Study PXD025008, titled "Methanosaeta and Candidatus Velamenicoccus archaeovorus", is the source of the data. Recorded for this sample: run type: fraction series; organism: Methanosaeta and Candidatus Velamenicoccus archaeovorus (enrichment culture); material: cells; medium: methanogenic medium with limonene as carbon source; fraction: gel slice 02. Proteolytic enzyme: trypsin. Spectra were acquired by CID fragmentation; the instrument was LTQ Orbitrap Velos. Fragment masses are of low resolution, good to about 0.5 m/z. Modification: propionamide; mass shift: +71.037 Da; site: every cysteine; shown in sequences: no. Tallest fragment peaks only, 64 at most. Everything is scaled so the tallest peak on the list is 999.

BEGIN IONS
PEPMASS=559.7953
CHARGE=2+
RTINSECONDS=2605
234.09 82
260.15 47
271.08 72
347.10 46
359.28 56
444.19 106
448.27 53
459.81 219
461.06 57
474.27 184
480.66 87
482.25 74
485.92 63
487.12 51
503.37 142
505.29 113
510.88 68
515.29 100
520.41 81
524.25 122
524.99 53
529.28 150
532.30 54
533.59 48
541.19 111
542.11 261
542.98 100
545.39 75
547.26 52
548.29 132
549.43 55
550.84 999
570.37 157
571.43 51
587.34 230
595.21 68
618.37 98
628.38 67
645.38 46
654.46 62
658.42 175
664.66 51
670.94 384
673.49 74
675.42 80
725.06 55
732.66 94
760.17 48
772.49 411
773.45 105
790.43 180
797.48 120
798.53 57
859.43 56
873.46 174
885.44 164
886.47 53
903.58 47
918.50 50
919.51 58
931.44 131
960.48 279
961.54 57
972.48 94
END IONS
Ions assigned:
260.15,y2
359.28,y3
474.27,y4
587.34,y5
658.42,y6
772.49,y7
903.58,y8
960.48,y9
480.66,y9^2+
524.25,y10^2+
347.10,b4
461.06,b5
532.30,b6
645.38,b7
760.17,b8
859.43,b9
972.48,b10
570.37,y5-NH3
885.44,y8-H2O
444.19,b5-NH3
515.29,y10-H2O^2+ or b6-NH3
550.84,parent-H2O^2+
571.43,y5-NH3 isotope
773.45,y7 isotope
961.54,y9 isotope
Best hit: ASGMNALDVIK (confidence 99%)
Mods: none; Elemental formula: C47H83N13O16S; Calculated monoisotopic mass: 1117.5801 Da; Mass error: -3.7 ppm; Intensity explained: 49%; Cleavages seen: 10 of 10; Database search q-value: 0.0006; Neutral mass: 1117.576 Da; Order not shown by the fragments: none